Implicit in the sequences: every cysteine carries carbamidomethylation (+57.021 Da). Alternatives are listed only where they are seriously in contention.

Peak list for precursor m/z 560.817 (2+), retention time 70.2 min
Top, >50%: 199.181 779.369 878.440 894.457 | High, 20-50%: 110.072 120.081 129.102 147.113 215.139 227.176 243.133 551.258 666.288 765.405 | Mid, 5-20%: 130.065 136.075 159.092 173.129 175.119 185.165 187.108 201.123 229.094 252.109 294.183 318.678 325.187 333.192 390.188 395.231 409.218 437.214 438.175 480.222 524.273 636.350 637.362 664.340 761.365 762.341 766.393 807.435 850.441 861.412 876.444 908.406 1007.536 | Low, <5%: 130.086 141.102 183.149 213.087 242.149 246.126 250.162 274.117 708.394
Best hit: LLEGALETFK (99%)
Mods: none | Elemental formula: C52H85N11O16 | Bond coverage: 9 of 9 | From protein: 6,7-dimethyl-8-ribityllumazine synthase (A0A3Q7JYM5) | Protein positions: 114-123 | Residues whose order the peaks leave open: none
Explained peaks: 199.181 = a2, 894.457 = y8, 765.405 = y7, 120.081 = immonium F, 227.176 = b2, 147.113 = y1, 129.102 = y1-H2O, 395.231 = y3, 294.183 = y2, 876.444 = y8-H2O, 524.273 = y4, 1007.536 = y9, 637.362 = y5, 708.394 = y6, 242.149 = int(GAL), 130.086 = y1-NH3

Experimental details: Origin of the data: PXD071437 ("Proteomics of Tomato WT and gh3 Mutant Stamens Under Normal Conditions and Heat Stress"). Sample: Solanum lycopersicum. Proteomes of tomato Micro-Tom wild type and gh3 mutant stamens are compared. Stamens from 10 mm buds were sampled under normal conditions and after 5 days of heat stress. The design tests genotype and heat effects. Protein digestion was performed with trypsin. The instrument in this experiment was Q Exactive.